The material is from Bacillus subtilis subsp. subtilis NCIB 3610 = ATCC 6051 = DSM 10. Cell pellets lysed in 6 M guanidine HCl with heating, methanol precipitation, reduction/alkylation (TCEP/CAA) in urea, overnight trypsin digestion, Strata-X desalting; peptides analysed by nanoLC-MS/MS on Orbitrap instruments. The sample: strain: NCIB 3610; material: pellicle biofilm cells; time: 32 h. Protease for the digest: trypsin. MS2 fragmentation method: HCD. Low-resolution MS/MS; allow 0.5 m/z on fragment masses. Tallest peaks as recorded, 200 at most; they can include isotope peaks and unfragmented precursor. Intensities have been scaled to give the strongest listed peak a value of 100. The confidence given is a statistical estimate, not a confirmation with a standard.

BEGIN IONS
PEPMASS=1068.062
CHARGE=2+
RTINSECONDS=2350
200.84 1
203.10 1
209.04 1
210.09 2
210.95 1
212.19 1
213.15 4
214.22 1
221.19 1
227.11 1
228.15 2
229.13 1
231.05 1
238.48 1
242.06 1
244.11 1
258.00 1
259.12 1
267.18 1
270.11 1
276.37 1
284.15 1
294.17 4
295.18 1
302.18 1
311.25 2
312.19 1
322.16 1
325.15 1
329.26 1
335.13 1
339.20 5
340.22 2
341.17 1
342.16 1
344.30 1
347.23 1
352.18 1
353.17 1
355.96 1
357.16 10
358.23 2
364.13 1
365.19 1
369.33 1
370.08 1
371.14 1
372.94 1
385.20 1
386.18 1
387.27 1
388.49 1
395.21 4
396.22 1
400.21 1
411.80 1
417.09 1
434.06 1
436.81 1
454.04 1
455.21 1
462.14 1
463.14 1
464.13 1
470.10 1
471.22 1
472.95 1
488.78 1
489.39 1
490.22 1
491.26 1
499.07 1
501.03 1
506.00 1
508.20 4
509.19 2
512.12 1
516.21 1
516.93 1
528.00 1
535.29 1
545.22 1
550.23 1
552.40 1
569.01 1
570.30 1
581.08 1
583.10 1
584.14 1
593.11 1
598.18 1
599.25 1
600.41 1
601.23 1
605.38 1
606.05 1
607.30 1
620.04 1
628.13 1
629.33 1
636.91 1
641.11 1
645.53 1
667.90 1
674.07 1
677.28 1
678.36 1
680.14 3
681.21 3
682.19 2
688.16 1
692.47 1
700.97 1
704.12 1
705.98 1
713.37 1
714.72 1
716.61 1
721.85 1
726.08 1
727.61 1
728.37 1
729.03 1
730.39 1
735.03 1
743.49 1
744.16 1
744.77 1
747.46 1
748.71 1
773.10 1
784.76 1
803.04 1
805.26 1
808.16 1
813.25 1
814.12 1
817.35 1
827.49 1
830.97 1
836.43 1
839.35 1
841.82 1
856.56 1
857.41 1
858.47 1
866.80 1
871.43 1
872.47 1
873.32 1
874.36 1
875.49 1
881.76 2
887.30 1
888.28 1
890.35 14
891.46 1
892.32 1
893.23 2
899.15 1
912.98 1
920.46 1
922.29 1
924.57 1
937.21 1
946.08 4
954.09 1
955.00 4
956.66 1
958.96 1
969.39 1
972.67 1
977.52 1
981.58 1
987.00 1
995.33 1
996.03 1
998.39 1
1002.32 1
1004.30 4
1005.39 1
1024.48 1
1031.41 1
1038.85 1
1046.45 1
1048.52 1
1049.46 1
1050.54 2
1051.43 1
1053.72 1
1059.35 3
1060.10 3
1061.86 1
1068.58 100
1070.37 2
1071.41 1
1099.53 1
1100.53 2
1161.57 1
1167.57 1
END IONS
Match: KVEPGSQFTIRPDGDITFK - 0.99
Modified residues: none; Chemical formula: C96H151N25O30; Calculated mass: 2134.1059 Da; Explained intensity: 20%; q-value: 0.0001; Observed mass: 2134.109 Da; Order taken from the database: P4-T9, R11-D15, F18-K19
Interpreted peaks:
- b2-H2O, 210.09
- b2, 228.15
- y2, 294.17
- a3, 329.26
- b3-H2O, 339.20
- b3, 357.16
- b3 isotope, 358.23
- y3, 395.21
- y3 isotope, 396.22
- y4, 508.20
- a6, 570.30
- y16^2+, 890.35
- y18^2+, 1004.30
- y9, 1048.52
- y9 isotope, 1049.46
- precursor-H2O^2+, 1059.35
- y10, 1161.57